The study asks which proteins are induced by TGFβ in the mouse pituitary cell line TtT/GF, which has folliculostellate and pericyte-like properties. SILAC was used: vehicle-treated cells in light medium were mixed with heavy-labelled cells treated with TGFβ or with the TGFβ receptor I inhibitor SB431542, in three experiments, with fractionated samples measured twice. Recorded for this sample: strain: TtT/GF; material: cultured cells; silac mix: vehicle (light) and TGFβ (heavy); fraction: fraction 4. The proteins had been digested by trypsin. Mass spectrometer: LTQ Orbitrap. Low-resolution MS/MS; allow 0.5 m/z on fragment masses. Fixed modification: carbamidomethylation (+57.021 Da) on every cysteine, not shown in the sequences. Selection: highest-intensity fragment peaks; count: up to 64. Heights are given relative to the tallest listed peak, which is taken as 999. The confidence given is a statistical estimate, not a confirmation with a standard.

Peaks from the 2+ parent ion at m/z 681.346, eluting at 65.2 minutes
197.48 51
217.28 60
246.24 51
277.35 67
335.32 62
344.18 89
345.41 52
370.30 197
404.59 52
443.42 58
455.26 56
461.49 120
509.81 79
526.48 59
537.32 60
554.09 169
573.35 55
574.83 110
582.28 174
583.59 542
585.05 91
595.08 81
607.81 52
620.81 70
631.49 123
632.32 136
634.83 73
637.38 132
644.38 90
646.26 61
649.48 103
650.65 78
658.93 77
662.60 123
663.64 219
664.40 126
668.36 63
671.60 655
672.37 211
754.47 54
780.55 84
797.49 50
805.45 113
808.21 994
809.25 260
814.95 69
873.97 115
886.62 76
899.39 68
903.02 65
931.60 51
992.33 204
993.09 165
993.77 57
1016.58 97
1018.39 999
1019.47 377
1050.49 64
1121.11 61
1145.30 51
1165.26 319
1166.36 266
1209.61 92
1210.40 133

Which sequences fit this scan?
* VPFPIPEPDGCK[+6.0201] - 99%

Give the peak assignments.
mz,ion
1018.39,y9
808.21,y7
583.59,y10²⁺
1019.47,y9 M+1
1165.26,y10
1166.36,y10 M+1
809.25,y7 M+1
992.33,b9
370.30,y3
582.28,y5
554.09,b5
461.49,y8²⁺
1209.61,b11
344.18,b3
509.81,y9²⁺
404.59,y7²⁺

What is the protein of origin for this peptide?
NPC intracellular cholesterol transporter 2 (Npc2, Q9Z0J0), residues 83 to 94.

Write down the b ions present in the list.
b3, b5, b9 and b11.

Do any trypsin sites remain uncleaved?
No missed sites.